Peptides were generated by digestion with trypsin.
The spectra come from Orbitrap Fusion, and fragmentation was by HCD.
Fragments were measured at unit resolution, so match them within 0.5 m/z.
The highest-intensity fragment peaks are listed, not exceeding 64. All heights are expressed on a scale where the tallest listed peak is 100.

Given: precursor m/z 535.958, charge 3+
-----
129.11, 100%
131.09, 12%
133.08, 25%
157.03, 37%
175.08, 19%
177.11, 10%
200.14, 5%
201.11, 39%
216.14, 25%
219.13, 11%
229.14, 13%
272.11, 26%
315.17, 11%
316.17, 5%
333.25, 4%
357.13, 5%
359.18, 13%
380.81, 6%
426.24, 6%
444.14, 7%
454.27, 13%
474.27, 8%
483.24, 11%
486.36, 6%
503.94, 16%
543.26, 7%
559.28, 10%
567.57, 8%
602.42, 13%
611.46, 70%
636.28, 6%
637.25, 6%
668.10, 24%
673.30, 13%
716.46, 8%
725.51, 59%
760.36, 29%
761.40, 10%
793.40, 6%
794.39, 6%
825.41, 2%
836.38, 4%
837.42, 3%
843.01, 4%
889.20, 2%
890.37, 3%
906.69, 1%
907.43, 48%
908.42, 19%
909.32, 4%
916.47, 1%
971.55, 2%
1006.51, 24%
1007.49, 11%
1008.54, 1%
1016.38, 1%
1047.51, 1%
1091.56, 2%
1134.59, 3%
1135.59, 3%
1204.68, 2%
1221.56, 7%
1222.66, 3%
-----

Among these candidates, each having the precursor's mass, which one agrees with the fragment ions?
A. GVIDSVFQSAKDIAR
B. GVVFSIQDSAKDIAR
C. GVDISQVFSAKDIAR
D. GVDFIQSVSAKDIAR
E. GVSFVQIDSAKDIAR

C - GVDISQVFSAKDIAR. b and y ions that find a matching peak: 14 for A, 11 for B, 20 for C, 12 for D and 11 for E.

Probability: 99%
Fragment matches: a2 = 129.11 | y11 2+ = 611.46 | y13 2+ = 725.51 | y8 = 907.43 | b2 = 157.03 | y7 = 760.36 | b3 = 272.11 | y9 = 1006.51 | y12 2+ = 668.10 | y8 isotope = 908.42 | y1 = 175.08 | y9 2+ = 503.94 | y3 = 359.18 | y5 or y11-H2O 2+ = 602.42 | y6 = 673.30 | y8 2+ or b5-H2O = 454.27 | y9 isotope = 1007.49 | y10-NH3 2+ or y10-H2O 2+ = 559.28 | y7 isotope = 761.40 | y10 2+ = 567.57 | b14 2+ or y13-H2O 2+ = 716.46 | y4 = 474.27 | y11 = 1221.56 | y7 2+ = 380.81 | a4 = 357.13 | y11 isotope = 1222.66 | y10 = 1134.59 | y10 isotope = 1135.59